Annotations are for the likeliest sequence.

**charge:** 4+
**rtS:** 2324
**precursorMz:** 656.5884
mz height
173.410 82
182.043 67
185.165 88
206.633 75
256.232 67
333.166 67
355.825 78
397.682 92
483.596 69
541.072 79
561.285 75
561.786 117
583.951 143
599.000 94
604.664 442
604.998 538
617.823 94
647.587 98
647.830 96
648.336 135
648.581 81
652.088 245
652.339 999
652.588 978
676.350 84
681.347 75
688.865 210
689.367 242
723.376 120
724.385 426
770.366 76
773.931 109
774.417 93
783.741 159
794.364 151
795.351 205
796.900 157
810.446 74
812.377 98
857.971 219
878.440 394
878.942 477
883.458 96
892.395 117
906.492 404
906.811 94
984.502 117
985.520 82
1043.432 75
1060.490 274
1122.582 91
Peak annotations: 652.339 is precursor-NH3++++; 652.588 is precursor-NH3++++ isotope; 604.998 is y17+++ isotope; 604.664 is y17+++; 724.385 is y13++; 906.492 is y17++; 1060.490 is b10-NH3; 652.088 is precursor-H2O++++; 689.367 is y12++ isotope; 857.971 is y16++; 688.865 is y12++; 795.351 is b7-NH3; 794.364 is b7-H2O; 892.395 is b8-NH3; 984.502 is y8; 773.931 is y14++; 812.377 is b7; 883.458 is y7; 617.823 is y10++; 397.682 is b7-H2O++; 770.366 is y6; 561.285 is y9++; 333.166 is b6-H2O++
Suggested sequence: QFNGVHEPPAVAAALHTLSHWNAR
Confidence: highly likely
PTMs: none
Elemental formula: C118H175N37O32
Calculated monoisotopic mass: 2622.3204 Da
Mass error: +1.6 ppm
Bond coverage: 10 of 23
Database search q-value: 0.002
From protein: Acyl-homoserine lactone acylase QuiP (quiP, A0A0D8FX35)
Order not shown by the fragments: Q1-E7, P9-A10, S19-R24

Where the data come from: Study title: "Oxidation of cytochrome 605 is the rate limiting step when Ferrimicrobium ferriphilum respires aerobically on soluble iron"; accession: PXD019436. The sample was obtained from Ferrimicrobium acidiphilum DSM 19497. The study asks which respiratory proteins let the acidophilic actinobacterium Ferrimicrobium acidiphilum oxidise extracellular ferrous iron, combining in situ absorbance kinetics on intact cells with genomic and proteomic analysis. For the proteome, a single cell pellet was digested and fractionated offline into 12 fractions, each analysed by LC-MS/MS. The peptides result from digestion with trypsin. Note that the data were acquired on Orbitrap Fusion with HCD fragmentation.